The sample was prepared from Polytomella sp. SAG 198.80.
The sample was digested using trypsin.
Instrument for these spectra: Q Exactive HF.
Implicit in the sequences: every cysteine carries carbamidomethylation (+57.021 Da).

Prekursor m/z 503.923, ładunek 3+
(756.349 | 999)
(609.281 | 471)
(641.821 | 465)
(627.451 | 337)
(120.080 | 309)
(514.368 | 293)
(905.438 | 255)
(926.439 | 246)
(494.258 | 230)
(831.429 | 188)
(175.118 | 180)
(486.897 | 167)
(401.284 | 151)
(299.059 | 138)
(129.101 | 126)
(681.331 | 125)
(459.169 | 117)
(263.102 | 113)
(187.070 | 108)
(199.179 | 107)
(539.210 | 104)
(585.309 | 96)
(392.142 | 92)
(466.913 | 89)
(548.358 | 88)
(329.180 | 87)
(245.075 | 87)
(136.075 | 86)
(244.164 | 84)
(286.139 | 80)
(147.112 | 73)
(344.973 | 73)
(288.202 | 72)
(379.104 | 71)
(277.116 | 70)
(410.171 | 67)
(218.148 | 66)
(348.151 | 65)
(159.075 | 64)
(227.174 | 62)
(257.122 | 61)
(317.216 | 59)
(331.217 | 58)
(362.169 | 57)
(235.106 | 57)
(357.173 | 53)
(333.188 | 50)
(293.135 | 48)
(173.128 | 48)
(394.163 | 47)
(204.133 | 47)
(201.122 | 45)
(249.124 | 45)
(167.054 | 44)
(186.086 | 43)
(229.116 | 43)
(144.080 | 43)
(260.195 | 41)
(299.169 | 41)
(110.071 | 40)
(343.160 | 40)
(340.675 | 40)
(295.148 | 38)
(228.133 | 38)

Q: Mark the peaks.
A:
756.349 y6+
609.281 y5+
120.080 immonium F
494.258 y4+
129.101 y1-H2O+
187.070 b2+
539.210 internal FDFE
392.142 internal DFE
329.180 y3-H2O+
286.139 b3+
147.112 y1+
410.171 internal FDF
218.148 y2+
348.151 internal FEA
159.075 a2+
257.122 internal GQA
362.169 internal VFD
201.122 y2-NH3+
299.169 internal LGQ

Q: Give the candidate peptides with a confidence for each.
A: GEVLGQAVFDFEAK
Reliability: almost certain, 99%

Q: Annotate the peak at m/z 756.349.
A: The ion at m/z 756.349 is y6+, corresponding to the last 6 residues (FDFEAK), charge 1+.

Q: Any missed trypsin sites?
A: None were missed.